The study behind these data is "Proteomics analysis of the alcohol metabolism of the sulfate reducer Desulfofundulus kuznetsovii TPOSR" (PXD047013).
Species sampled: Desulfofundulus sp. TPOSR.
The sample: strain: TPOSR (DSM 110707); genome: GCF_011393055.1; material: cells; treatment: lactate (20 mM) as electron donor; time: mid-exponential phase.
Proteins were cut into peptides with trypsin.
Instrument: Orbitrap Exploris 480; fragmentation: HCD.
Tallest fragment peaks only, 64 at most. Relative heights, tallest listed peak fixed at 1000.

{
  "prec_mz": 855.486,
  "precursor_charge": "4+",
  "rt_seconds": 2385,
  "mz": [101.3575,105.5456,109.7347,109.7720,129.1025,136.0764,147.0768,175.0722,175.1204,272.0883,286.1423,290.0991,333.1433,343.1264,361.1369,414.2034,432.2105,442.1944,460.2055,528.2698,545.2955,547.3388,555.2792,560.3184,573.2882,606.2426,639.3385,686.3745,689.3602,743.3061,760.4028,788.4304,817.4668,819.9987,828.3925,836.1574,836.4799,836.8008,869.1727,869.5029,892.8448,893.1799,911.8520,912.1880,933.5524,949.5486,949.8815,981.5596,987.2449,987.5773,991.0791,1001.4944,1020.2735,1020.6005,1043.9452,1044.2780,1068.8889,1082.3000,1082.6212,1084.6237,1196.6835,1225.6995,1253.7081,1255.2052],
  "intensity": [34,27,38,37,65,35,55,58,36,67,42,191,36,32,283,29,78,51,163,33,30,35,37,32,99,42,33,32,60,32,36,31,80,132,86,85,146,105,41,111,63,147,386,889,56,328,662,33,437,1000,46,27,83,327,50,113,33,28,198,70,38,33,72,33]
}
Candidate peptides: {"SSDAVLLGAVGGPKWDNLPVHLRPEAGALLPLR": "90%"}
Modified residues: none
Bonds covered: 14 of 32
From protein: 3-isopropylmalate dehydrogenase (leuB, A0A1M6E4N2)
Precursor neutral mass: 3417.915 Da
Order not shown by the fragments: P13-W15, N17-L18, P19-L32
Fragment ions: 175.1204 y1, 819.9987 y15²⁺, 933.5524 y17²⁺, 991.0791 y18²⁺, 1196.6835 y21²⁺, 1253.7081 y23²⁺, 869.1727 y24³⁺, 892.8448 y25³⁺, 911.8520 y26³⁺, 949.5486 y27³⁺, 987.2449 y28³⁺, 1020.2735 y29³⁺, 1043.9452 y30³⁺, 1082.3000 y31³⁺, 175.0722 b2, 290.0991 b3, 361.1369 b4, 460.2055 b5, 573.2882 b6, 686.3745 b7, 272.0883 b3-H2O, 343.1264 b4-H2O, 442.1944 b5-H2O, 555.2792 b6-H2O, 147.0768 a2, 333.1433 a4, 432.2105 a5, 545.2955 a6, 286.1423 internal DAV, 869.5029 y24³⁺ 13C, 893.1799 y25³⁺ 13C, 912.1880 y26³⁺ 13C, 949.8815 y27³⁺ 13C, 987.5773 y28³⁺ 13C, 1044.2780 y30³⁺ 13C